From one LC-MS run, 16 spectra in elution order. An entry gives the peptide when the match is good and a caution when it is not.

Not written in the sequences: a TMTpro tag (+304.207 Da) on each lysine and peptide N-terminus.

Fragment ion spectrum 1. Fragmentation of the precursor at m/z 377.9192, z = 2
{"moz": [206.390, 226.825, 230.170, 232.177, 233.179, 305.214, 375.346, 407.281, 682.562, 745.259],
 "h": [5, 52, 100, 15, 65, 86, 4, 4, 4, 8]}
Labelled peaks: no ion series assigned
Ranking: not identified

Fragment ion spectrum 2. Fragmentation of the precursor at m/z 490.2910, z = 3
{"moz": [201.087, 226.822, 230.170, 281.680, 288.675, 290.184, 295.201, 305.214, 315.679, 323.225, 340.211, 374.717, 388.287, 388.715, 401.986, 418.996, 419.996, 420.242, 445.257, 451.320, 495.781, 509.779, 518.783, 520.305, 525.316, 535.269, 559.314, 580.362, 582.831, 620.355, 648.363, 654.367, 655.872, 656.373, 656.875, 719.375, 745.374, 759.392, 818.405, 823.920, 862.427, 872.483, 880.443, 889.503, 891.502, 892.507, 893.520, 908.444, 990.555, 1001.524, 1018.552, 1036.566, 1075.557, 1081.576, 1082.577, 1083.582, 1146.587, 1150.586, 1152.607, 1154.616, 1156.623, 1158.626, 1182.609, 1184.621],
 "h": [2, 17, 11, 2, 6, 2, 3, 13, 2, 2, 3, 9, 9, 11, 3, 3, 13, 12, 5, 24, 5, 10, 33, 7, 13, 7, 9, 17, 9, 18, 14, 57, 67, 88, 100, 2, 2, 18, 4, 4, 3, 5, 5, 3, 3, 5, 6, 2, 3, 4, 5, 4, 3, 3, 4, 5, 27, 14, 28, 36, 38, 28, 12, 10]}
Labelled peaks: y_1 451.320, y_2 580.362, y_5 893.520, y_6(2+) 525.316, b_1 420.242, b_2(2+) 288.675, b_4(2+) 388.715, b_5 889.503, b_5(2+) 445.257, b_6 1018.552, b_6(2+) 509.779, y_2-H2O(2+) 281.680, b_2-NH3 559.314, b_3-NH3(2+) 315.679, b_4-NH3 759.392, b_5-NH3 872.483, b_6-NH3 1001.524, a_6 990.555, intact tag 305.214
Ranking: {"DRAELEK": "65%", "another sequence or form": "35%"}

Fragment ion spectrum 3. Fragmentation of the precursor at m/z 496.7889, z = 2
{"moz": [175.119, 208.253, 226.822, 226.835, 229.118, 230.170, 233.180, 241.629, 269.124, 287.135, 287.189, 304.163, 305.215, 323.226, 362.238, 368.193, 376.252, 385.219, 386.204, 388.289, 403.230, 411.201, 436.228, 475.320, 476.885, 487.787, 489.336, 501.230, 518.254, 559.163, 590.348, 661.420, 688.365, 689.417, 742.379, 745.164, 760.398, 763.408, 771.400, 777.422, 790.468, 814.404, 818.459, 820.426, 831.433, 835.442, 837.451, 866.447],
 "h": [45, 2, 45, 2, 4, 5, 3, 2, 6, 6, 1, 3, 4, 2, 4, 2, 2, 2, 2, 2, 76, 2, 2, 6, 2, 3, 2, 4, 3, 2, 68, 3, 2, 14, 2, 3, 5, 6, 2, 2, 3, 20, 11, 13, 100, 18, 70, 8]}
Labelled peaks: no ion series assigned
Ranking: unassigned

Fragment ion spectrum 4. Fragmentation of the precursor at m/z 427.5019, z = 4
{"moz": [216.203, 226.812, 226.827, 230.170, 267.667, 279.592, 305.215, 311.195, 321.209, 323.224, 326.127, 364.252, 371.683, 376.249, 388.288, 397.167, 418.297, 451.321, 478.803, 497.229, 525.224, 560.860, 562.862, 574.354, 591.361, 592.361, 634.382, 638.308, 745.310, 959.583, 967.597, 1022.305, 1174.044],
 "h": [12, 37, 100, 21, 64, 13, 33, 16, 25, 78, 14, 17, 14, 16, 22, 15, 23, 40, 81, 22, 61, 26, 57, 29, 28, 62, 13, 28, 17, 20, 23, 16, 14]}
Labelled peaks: no ion series assigned
Ranking: unknown

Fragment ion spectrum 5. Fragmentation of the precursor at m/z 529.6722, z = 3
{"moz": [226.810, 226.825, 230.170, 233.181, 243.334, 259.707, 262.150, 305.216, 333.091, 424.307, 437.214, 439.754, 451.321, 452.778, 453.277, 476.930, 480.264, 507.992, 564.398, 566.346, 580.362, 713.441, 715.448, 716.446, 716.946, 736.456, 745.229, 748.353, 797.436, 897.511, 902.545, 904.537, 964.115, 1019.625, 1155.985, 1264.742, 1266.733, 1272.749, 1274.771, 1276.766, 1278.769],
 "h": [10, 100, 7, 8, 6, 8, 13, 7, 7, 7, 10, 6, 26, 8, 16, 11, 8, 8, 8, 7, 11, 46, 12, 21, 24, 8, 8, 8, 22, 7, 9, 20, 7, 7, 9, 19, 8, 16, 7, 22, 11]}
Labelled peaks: no ion series assigned
Ranking: no reliable match

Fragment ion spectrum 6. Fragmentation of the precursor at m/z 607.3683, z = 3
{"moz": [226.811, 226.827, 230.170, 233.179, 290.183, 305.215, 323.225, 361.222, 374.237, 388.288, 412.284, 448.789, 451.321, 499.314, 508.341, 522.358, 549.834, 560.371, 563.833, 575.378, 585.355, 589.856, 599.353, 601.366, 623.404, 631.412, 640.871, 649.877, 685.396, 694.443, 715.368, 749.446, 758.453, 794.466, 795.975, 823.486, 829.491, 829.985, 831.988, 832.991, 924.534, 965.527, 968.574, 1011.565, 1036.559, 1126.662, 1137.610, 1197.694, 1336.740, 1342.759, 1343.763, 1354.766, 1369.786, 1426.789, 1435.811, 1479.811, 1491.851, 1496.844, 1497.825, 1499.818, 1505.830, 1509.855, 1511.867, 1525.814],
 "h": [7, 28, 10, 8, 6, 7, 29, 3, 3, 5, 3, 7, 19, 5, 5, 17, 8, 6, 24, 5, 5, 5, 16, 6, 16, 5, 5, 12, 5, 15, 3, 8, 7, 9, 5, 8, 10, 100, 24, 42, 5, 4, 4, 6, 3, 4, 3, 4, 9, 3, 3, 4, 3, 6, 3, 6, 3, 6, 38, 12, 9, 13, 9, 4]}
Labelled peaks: no ion series assigned
Ranking: no peptide assigned

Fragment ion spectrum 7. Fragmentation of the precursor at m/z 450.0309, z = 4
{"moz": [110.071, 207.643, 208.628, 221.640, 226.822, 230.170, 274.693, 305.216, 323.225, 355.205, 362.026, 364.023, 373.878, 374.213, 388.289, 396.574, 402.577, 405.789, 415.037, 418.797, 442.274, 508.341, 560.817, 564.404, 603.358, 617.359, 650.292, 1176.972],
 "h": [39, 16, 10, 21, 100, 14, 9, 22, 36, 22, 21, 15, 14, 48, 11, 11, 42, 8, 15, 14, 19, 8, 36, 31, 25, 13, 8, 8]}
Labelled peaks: no ion series assigned
Ranking: none found

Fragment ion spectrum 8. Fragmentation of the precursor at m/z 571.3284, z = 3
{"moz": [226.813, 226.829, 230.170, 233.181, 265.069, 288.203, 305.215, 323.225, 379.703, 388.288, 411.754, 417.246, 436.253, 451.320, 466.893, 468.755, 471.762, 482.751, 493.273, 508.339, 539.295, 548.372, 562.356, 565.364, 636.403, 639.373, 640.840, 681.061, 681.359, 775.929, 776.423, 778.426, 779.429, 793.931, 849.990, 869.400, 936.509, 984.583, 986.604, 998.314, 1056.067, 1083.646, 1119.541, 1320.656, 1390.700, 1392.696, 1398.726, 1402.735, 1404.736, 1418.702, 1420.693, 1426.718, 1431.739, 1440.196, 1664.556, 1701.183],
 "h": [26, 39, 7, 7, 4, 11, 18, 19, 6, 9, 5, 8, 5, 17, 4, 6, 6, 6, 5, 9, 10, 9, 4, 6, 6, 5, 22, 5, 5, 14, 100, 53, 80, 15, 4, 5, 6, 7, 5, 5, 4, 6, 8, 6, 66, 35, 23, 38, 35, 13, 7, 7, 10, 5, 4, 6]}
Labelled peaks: no ion series assigned
Ranking: no reliable match

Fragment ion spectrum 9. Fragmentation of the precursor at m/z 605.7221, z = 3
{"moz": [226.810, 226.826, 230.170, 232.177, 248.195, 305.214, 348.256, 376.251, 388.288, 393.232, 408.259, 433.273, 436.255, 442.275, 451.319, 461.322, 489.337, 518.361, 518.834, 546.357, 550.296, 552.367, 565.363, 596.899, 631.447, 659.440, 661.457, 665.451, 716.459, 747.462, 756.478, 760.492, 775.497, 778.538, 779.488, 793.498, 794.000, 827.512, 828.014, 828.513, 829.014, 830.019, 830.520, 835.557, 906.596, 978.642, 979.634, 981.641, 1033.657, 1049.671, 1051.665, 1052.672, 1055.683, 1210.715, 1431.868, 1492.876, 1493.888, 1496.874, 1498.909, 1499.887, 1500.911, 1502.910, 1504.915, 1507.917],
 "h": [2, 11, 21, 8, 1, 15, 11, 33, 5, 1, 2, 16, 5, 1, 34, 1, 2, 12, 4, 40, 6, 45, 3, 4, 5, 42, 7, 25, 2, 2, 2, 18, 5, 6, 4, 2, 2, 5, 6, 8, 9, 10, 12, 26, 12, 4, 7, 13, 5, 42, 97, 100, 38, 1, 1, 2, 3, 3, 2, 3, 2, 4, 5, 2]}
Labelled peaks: y_1 451.319, y_2 565.363, y_4 779.488, b_1 376.251, b_2 489.337, b_3(2+) 461.322, b_4(2+) 518.834, a_1 348.256, intact tag 305.214
Ranking: {"ALKDTLNK": "75%", "another sequence or form": "25%"}

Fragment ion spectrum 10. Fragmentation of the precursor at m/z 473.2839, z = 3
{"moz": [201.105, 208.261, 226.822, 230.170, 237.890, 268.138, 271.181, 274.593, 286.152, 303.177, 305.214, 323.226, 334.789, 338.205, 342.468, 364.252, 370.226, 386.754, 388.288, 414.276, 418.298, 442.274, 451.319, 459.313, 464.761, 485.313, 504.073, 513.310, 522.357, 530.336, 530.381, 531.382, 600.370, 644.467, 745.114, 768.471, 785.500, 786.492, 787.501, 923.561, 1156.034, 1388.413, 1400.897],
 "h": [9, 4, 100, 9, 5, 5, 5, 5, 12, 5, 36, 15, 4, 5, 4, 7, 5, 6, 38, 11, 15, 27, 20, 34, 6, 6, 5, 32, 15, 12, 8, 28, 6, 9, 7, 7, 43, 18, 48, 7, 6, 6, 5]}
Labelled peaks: no ion series assigned
Ranking: no confident match

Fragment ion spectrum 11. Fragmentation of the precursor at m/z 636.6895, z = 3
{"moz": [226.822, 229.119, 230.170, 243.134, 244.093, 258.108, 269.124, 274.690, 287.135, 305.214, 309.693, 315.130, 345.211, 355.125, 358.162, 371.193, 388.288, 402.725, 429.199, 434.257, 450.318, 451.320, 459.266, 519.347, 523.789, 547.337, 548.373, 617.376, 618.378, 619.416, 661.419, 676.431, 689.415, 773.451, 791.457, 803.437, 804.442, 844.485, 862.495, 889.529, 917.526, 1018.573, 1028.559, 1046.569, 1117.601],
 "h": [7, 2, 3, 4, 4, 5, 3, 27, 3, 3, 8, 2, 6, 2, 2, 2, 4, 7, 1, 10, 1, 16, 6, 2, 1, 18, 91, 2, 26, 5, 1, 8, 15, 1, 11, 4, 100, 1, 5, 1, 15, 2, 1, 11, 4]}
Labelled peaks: no ion series assigned
Ranking: none found

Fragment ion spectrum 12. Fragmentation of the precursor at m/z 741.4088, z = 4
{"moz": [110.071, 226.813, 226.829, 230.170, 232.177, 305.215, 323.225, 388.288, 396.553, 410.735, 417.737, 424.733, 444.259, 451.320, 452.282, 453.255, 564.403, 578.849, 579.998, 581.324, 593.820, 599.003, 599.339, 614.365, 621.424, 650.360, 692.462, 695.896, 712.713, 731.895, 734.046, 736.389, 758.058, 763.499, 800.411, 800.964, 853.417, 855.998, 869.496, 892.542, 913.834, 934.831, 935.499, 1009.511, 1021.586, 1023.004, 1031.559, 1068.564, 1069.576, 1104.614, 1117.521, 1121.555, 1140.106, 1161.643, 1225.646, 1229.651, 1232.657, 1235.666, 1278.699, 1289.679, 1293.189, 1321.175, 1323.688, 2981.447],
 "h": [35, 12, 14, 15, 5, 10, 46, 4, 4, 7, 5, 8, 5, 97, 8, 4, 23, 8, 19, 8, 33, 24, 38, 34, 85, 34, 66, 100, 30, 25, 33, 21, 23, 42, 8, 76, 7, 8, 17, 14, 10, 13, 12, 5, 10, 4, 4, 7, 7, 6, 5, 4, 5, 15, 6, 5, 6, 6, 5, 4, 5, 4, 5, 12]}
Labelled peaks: no ion series assigned
Ranking: no confident match

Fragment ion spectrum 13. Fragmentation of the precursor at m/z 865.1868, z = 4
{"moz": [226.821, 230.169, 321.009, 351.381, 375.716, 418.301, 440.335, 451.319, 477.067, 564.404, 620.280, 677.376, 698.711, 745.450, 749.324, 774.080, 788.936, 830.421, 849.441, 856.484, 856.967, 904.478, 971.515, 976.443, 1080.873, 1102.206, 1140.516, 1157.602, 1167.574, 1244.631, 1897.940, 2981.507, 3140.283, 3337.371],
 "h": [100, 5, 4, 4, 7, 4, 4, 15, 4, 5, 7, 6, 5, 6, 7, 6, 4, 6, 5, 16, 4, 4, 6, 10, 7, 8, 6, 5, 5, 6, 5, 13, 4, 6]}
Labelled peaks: no ion series assigned
Ranking: unidentified

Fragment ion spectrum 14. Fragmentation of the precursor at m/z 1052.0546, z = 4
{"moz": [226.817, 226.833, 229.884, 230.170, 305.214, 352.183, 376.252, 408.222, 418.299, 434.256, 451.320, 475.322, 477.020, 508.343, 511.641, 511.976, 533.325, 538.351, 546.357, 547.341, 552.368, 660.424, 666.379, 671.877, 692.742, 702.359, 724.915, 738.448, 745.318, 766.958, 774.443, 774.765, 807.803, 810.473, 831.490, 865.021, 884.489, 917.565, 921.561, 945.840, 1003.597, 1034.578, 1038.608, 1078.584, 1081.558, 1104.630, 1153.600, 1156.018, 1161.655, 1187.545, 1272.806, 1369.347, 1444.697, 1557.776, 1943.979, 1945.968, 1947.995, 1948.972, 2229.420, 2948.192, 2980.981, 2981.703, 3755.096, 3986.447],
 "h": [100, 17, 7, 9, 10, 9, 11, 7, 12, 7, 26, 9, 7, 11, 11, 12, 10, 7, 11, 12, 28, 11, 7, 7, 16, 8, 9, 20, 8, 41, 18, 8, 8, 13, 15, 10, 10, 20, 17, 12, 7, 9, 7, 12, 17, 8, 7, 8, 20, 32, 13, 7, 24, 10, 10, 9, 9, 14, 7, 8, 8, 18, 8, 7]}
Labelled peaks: y_1 451.320, y_2 552.368, y_3 738.448, y_7 1081.558, b_1 434.256, b_3 702.359, b_4(2+) 408.222, b_8(2+) 766.958, b_8(3+) 511.641, b_10(2+) 865.021, b_11(2+) 921.561, b_13(2+) 1038.608, b_13(3+) 692.742, b_15(3+) 774.443, b_20(3+) 945.840, intact tag 305.214, b_8(3+) isotope 511.976
Ranking: {"EMHLLTAKPVLYAMNVNDADFAAGGNDWTK": "90%"}
Modifications: only the fixed ones
Chemical formula: C170[13C]21H297N41[15N]6O54S2
Precursor mass error: -0.3 ppm
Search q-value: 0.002

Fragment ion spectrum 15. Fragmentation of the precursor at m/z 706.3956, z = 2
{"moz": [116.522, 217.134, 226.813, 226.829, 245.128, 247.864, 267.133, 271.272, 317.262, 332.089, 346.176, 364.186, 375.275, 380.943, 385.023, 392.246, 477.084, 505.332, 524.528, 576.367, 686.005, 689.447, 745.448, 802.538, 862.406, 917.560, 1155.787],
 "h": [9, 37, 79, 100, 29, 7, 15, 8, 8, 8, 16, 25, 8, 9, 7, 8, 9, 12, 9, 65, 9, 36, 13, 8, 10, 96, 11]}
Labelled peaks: no ion series assigned
Ranking: unassigned

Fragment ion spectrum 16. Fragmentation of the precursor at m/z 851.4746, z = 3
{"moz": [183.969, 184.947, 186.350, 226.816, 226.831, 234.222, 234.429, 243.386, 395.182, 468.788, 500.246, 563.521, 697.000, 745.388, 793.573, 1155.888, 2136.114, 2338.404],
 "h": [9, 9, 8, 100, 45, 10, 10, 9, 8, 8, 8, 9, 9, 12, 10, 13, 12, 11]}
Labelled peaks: no ion series assigned
Ranking: no peptide assigned

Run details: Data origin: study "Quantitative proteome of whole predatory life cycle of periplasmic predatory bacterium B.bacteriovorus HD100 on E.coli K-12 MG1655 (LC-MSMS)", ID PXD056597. Taxonomy: Bdellovibrio bacteriovorus HD100. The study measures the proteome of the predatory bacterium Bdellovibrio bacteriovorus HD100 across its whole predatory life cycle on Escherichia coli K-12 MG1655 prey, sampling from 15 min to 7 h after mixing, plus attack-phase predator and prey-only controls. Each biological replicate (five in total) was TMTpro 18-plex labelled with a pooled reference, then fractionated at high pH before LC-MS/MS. Cell pellets boiled in SDS/DTT, SP3 cleanup, trypsin digestion, TMTpro 18-plex labelling with pooled reference, high-pH reversed-phase prefractionation into 9 pools, nano-LC C18 DDA on Orbitrap with HCD. Sample details: strain: HD100 and K-12 MG1655; material: cell pellet; genotype: wild type; medium: Ca/HEPES buffer. The proteins had been digested by trypsin. The mass spectrometer used for acquisition was Orbitrap Fusion Lumos.